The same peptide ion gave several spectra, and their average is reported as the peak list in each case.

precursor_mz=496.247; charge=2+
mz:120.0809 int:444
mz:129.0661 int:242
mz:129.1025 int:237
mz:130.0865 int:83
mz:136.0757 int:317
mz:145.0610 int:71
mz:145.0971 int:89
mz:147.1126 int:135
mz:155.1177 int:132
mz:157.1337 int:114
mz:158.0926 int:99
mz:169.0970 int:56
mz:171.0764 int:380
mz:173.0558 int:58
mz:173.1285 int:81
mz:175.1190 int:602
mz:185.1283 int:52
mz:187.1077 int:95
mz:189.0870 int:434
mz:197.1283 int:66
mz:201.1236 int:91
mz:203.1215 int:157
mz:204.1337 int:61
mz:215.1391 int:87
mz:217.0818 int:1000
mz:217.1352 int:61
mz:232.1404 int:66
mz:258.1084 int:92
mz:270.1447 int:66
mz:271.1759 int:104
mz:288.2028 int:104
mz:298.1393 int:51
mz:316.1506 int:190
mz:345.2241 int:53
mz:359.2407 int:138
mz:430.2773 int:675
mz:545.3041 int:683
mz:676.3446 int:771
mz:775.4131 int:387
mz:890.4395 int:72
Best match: TDVMDAALR (99%)
Formula: C40H70N12O15S; Share of listed intensity explained: 64%; Bond coverage: 8 of 8; Order not fixed by the main ion series: none
What each peak is:
157.1337	internal AL-CO
158.0926	y1-NH3
175.1190	y1
185.1283	internal AL
189.0870	a2
217.0818	b2
258.1084	internal DAA
271.1759	y2-NH3
288.2028	y2
298.1393	b3-H2O
316.1506	b3
359.2407	y3
430.2773	y4
545.3041	y5
676.3446	y6
775.4131	y7
890.4395	y8

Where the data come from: Source species: Escherichia coli. Peptides were fragmented with HCD.